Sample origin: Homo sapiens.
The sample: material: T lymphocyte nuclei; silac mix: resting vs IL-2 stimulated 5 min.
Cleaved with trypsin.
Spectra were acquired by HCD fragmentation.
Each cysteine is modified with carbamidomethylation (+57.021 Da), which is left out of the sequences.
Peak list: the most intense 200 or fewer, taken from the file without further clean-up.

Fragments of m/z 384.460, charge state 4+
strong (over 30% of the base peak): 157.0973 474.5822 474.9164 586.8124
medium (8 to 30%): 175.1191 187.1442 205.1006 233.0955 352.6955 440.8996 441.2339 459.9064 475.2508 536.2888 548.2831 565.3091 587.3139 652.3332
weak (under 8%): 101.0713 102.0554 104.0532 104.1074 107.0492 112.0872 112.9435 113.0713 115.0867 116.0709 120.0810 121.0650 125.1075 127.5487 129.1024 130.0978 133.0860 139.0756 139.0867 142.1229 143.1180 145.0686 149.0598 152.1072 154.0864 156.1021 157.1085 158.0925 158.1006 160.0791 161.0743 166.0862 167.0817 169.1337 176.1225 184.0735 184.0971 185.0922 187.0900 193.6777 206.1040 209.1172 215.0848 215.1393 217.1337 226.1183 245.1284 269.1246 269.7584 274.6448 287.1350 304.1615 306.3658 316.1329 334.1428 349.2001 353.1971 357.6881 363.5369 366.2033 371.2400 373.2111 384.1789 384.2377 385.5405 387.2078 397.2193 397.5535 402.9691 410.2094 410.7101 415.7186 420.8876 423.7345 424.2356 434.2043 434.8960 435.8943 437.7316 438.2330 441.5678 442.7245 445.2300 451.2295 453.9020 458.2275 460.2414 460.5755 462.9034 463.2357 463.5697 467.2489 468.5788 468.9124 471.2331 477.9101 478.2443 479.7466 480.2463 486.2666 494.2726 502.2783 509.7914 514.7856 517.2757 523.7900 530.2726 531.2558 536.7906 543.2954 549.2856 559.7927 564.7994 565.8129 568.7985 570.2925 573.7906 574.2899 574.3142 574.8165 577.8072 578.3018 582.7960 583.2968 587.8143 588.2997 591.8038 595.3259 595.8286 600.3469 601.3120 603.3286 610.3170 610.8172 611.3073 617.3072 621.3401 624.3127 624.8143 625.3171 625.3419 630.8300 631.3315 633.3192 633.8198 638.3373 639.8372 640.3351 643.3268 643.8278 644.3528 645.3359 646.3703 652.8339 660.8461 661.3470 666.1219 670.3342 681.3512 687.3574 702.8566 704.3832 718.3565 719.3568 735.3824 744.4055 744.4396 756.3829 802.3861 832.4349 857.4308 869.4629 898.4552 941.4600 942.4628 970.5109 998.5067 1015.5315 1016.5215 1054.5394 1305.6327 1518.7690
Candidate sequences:
1) ITMTIRDRPFER 0.99
Modifications: none
Formula: C66H111N21O19S
Theoretical neutral mass: 1533.8086 Da
Share of listed intensity explained: 65%
Protein match: Syntenin-1 (SDCBP, O00560)
Protein's organism: Homo sapiens
Order not fixed by the main ion series: I5-R6
Interpreted peaks:
y11 3+: 474.58
y9-NH3 2+: 586.81
y11 3+ 13C: 474.92
y9-NH3 2+ 13C: 587.31
y4: 548.28
TM-CO internal: 205.10
y1: 175.12
y5 2+: 352.70
y10 3+: 440.90
a2: 187.14
y10-NH3 2+: 652.33
y10 3+ 13C: 441.23
y11 3+ 13C2: 475.25
y8-NH3 2+: 536.29
TM internal: 233.10
y7-NH3 2+: 479.75
imm(M): 104.05
imm(R-NH3): 112.09
y8-NH3 2+ 13C: 536.79
y6 2+: 410.21
y9 2+: 595.33
y4 2+: 274.64
y4 13C: 549.29
b2: 215.14
y10-NH3 2+ 13C: 652.83
y5-NH3: 687.36
y9 3+: 397.22
y9-NH3 2+ 13C2: 587.81
y5 2+ 13C: 353.20
y3: 451.23
y10 3+ 13C2: 441.57
TM-H2O internal: 215.08
y1-NH3: 158.09
PF internal: 245.13
y10 2+: 660.85
y6-NH3: 802.39
y4-NH3: 531.26
PF-CO internal: 217.13
y2: 304.16
y1-H2O: 157.11
MTIR internal: 502.28
TIRD internal: 486.27
TMT-H2O internal: 316.13
y9 3+ 13C: 397.55
b8-NH3: 970.51
y8 3+: 363.54
imm(E): 102.06
y4-H2O: 530.27
y9 2+ 13C: 595.83
imm(F): 120.08
TMT internal: 334.14
y7-NH3 2+ 13C: 480.25
y2-NH3: 287.14
y3-NH3: 434.20
TM-CO internal 13C: 206.10
b8 2+: 494.27
y5: 704.38
y11-NH3 2+: 702.86
y10 2+ 13C: 661.35
TIR internal: 371.24
y3 2+: 226.12
y6 2+ 13C: 410.71
y1 13C: 176.12